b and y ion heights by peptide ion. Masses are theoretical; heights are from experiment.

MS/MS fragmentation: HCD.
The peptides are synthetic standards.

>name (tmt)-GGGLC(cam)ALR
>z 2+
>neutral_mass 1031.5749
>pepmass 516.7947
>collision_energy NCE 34
175.1190:999 "y1"
745.3864:859 "b6"
674.3493:430 "b5"
858.4705:370 "b7"
746.3978:310 "y7"
514.3187:290 "b4"
288.2030:120 "y2"
287.1917:80 "b1"
401.2346:80 "b3"
359.2401:50 "y3"
519.2708:50 "y4"
344.2131:40 "b2"

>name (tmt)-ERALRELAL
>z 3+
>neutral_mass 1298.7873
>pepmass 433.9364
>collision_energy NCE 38
132.1019:999 "y1"
258.1606:565 "b2 2+"
203.1390:391 "y2"
471.2982:348 "y8 2+"
492.7930:261 "b6 2+"
350.2212:217 "b4 2+"
359.2128:217 "b1"
601.3668:217 "y5"
428.2717:174 "b5 2+"
549.3351:174 "b7 2+"
785.4880:174 "y7"
714.4509:130 "y6"
293.6791:87 "b3 2+"
584.8536:87 "b8 2+"
699.4351:43 "b4"

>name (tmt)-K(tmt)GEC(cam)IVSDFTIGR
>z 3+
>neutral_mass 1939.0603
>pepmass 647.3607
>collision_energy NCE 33
674.3708:999 "b8 2+"
593.3406:749 "y5"
523.8071:569 "b5 2+"
467.2650:539 "b4 2+"
573.3413:460 "b6 2+"
387.2497:380 "b3 2+"
175.1190:340 "y1"
795.3995:230 "y7"
894.4680:200 "y8"
798.4288:180 "b10 2+"
747.9050:130 "b9 2+"
616.8573:120 "b7 2+"
294.2177:100 "b1 2+"
883.4816:80 "b12 2+"
232.1404:70 "y2"
708.3675:60 "y6"
345.2245:50 "y3"
446.2722:50 "y4"
1007.5520:50 "y9"
322.7284:40 "b2 2+"
1167.5826:40 "y10"
1353.6467:30 "y12"
773.4922:20 "b3"
854.9708:20 "b11 2+"
1046.6069:20 "b5"
587.4281:10 "b1"
933.5228:10 "b4"